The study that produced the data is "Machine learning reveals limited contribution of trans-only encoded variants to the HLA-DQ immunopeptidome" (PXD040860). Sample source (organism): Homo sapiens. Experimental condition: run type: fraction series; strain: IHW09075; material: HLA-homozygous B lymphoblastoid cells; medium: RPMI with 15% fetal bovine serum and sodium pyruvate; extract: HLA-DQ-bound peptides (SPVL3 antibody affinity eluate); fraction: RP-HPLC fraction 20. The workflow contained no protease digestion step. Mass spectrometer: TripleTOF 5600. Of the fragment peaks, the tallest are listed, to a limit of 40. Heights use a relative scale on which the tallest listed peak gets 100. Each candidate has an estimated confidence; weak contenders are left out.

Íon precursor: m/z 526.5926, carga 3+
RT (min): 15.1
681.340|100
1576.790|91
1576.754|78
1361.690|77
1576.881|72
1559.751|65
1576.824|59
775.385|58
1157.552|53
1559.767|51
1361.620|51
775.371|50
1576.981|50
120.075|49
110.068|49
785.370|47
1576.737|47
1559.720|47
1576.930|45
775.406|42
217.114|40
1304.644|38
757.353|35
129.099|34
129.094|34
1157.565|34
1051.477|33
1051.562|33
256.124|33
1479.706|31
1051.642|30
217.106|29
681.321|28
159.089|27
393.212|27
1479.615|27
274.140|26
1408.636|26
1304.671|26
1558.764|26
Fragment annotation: immonium W at 159.089; y2 at 217.114; y3-H2O at 256.124; y3 at 274.140; b12 2+ at 681.321; b6-H2O at 757.353; b6 at 775.371; y8-H2O at 785.370; b10 at 1157.552; b11 at 1304.644; b12 at 1361.620
Candidates:
#1 WQHHSVPVEGFGPT - strong, 90%
Modified residues: none | Elemental formula: C73H100N20O20 | Monoisotopic mass: 1576.7423 Da | Share of listed intensity explained: 24% | Bond coverage: 4 of 13 | Source protein: HLA class II histocompatibility antigen, DM alpha chain (HLA-DMA, P28067) | Species: Homo sapiens